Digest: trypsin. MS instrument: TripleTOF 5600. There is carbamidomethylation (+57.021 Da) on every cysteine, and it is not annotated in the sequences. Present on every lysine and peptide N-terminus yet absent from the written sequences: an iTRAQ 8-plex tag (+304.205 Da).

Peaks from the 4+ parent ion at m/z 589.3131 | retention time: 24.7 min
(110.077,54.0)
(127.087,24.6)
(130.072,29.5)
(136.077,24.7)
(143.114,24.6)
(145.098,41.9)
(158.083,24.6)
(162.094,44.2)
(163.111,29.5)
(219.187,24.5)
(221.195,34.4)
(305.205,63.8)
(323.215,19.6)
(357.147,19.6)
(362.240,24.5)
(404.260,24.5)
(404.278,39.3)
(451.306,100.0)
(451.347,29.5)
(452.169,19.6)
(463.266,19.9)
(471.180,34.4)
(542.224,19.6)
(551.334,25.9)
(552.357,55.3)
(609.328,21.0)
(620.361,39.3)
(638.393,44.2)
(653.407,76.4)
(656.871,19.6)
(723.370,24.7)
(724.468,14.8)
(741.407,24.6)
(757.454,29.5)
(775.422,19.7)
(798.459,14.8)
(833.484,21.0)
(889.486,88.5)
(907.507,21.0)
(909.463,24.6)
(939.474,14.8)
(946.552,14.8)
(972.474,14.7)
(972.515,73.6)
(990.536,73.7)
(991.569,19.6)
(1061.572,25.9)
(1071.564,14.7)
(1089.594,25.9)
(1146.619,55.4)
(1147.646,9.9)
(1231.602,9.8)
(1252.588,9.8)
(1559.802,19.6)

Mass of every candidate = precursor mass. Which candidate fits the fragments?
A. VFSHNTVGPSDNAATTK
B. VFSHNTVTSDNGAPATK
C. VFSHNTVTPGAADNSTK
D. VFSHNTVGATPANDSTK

Pick A, VFSHNTVGPSDNAATTK.

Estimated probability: 0.99
Matched peaks: [(404.278, "b(1)"), (552.357, "y(2)"), (620.361, "b(3)-H2O"), (638.393, "b(3)"), (653.407, "y(3)"), (723.370, "b(11) 2+"), (889.486, "b(5)"), (972.515, "b(6)-H2O"), (990.536, "b(6)"), (1089.594, "b(7)"), (1146.619, "b(8)"), (1559.802, "b(12)")]